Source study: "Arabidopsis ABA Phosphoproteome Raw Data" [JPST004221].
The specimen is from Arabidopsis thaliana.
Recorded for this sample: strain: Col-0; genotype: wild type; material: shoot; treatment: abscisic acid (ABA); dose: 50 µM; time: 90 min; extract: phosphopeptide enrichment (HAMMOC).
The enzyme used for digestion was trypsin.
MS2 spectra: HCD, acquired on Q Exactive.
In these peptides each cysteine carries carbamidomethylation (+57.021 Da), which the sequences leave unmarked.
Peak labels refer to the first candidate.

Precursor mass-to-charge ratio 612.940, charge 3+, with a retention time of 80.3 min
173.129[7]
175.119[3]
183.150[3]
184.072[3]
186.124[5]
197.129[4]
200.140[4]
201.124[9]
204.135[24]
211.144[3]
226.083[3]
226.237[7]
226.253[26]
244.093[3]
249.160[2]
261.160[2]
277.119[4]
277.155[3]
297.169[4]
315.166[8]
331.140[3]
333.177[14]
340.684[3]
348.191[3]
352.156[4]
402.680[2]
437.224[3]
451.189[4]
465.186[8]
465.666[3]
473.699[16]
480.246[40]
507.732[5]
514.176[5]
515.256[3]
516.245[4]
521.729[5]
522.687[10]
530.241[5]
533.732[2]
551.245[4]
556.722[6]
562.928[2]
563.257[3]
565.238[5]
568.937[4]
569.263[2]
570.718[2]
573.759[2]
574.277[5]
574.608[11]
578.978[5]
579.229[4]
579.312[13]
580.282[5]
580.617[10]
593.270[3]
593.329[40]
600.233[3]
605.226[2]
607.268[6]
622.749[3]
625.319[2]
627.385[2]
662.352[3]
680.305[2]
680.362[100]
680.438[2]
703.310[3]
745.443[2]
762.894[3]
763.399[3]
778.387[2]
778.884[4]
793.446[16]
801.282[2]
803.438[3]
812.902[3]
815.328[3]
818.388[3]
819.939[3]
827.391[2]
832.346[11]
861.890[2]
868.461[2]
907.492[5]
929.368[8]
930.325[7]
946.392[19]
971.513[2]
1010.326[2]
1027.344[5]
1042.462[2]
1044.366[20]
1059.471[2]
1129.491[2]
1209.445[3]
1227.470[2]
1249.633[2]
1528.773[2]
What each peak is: 204.135 is y2 +GK | 333.177 is y3 +E | 480.246 is y4 +F | 593.329 is y5 +L | 297.169 is y5^2 | 680.362 is y6 +S | 340.684 is y6^2 | 793.446 is y7 +L | 907.492 is y8 +N | 778.387 is y13^2 | 861.890 is y14^2 +S[Phospho] | 801.282 is b6 | 930.325 is b7 +E | 465.666 is b7^2 | 1044.366 is b8 +N | 522.687 is b8^2 | 579.229 is b9^2 +L | 622.749 is b10^2 +S | 186.124 is y2-H2O | 315.166 is y3-H2O | 662.352 is y6-H2O | 812.902 is y14-H3PO4^2 | 184.072 is b2-H3PO4 | 331.140 is b3-H3PO4 | 703.310 is b6-H3PO4 | 352.156 is b6-H3PO4^2 | 832.346 is b7-H3PO4 | 946.392 is b8-H3PO4 | 1027.344 is b8-NH3 | 473.699 is b8-H3PO4^2 | 514.176 is b8-NH3^2 | 1059.471 is b9-H3PO4 | 530.241 is b9-H3PO4^2 | 570.718 is b9-NH3^2 | 573.759 is b10-H3PO4^2 | 580.282 is precursor-H3PO4^3 | 607.268 is precursor-NH3^3 | 173.129 is LS-CO internal | 201.124 is LS internal | 226.083 is EN-H2O internal | 244.093 is EN internal | 261.160 is LF internal | 277.119 is FE internal | 348.191 is SLF internal | 580.617 is precursor-H3PO4^3 isotope | 778.884 is y13^2 isotope
Top candidate: NS[Phospho]FKEDENLSLFEGK
Reliability: very strong, 99%
Other possibilities: none found
Mods: phosphorylation on S2 | Elemental formula: C77H118N19O31P | Monoisotopic mass: 1835.7979 Da | Bond coverage: 10 of 14 | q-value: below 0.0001 | Measured neutral mass: 1835.798 Da | Stretches of unproven order: F3-D6, G14-K15